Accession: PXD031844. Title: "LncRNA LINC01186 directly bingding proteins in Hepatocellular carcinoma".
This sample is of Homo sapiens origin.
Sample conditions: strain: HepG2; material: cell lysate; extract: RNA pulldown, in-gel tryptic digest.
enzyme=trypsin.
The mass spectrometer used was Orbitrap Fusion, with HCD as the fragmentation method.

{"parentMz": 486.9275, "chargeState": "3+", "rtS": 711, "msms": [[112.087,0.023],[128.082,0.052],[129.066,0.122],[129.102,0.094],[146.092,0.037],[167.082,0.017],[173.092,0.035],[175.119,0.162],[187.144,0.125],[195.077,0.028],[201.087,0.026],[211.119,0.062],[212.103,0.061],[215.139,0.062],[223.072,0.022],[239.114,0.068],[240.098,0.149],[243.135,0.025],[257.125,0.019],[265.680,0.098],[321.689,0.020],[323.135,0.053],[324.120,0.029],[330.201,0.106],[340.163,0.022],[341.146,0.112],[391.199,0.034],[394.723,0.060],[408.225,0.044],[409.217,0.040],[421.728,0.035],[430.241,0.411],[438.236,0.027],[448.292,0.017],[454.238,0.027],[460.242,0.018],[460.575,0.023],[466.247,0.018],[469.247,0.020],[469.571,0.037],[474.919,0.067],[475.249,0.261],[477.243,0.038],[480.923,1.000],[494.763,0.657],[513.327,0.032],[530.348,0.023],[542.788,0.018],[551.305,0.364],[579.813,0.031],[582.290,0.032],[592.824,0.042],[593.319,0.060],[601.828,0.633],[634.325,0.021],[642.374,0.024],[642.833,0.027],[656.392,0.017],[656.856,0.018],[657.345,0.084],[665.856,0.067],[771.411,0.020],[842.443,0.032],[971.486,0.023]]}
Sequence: QQTLEAEEAKRR (confidence 0.99)
Calculated monoisotopic mass: 1457.7587 Da; Taxon: Homo sapiens; Precursor neutral mass: 1457.761 Da; Order not shown by the fragments: A9-R11
Interpreted peaks:
175.119,y1 +R
530.348,y4 +AKR
265.680,y4^2+
330.201,y5^2+ +E
394.723,y6^2+ +E
430.241,y7^2+ +A
494.763,y8^2+ +E
551.305,y9^2+ +L
601.828,y10^2+ +T
665.856,y11^2+ +Q
257.125,b2 +QQ
642.833,b11^2+
513.327,y4-NH3
642.374,y5-NH3
321.689,y5-NH3^2+
771.411,y6-NH3
842.443,y7-NH3
421.728,y7-NH3^2+
971.486,y8-NH3
542.788,y9-NH3^2+
592.824,y10-H2O^2+
593.319,y10-NH3^2+
656.856,y11-H2O^2+
657.345,y11-NH3^2+
239.114,b2-H2O
240.098,b2-NH3
340.163,b3-H2O
341.146,b3-NH3
582.290,b5-H2O
480.923,parent-H2O^3+
173.092,int EA-CO
187.144,int TL-CO
201.087,int EA
215.139,int TL
243.135,int LE
112.087,immonium R-NH3